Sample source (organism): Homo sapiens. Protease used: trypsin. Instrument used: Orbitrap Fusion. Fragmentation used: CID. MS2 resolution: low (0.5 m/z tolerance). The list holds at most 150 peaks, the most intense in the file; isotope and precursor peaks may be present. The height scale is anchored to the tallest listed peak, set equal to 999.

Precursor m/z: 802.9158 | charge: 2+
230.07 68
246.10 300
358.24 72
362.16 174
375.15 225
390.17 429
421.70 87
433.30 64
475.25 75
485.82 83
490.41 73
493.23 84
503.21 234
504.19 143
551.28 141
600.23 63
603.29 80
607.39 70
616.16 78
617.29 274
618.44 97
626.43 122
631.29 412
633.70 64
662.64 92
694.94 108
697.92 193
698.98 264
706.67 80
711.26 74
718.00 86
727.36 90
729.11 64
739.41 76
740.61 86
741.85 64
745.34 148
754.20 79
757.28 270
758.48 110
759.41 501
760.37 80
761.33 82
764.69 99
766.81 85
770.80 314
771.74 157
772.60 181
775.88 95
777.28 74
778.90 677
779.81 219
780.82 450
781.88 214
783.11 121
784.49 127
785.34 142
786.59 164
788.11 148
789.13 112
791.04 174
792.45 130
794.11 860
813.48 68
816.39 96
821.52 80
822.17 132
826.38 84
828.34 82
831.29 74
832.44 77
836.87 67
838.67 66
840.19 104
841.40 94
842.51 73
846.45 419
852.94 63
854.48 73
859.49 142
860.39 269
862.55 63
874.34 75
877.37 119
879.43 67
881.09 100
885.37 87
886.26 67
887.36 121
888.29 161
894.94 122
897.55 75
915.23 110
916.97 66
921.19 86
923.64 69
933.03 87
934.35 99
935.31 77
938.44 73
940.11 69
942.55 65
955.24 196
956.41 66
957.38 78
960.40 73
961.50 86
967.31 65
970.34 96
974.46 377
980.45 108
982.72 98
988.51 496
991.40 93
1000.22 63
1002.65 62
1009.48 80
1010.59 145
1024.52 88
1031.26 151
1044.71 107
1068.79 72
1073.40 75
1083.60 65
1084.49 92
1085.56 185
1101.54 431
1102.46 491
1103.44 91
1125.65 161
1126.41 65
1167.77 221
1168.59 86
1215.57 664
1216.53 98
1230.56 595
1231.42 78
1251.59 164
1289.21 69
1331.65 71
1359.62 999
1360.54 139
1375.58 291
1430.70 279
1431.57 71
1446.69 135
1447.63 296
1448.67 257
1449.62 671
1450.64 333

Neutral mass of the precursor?
Neutral mass = 2 × (m/z − 1.00728) = 1603.817 Da.

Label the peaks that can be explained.
246.10 y2, 375.15 y3, 504.19 y4, 617.29 y5, 745.34 y6, 846.45 y7, 974.46 y8, 1102.46 y9, 1215.57 y10, 390.17 b1, 503.21 b2, 631.29 b3, 759.41 b4, 860.39 b5, 988.51 b6, 1101.54 b7, 1230.56 b8, 1359.62 b9, 1430.70 b10, 600.23 y5-17, 727.36 y6-18, 828.34 y7-18, 957.38 y8-17, 1083.60 b7-18, 362.16 a1, 475.25 a2, 603.29 a3, 832.44 a5, 1331.65 a9, 1084.49 b7-17 or y9-18, 794.11 precursor-18^2, 618.44 y5 13C, 760.37 b4 13C, 1103.44 y9 13C, 1216.53 y10 13C, 1231.42 b8 13C, 1360.54 b9 13C, 1431.57 b10 13C

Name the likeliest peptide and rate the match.
1. [+229.1629]-C[+57.0215]LQQTQIEEAR (99%)

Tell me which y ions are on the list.
y2, y3, y4, y5, y6, y7, y8, y9 and y10.

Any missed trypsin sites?
Zero missed sites.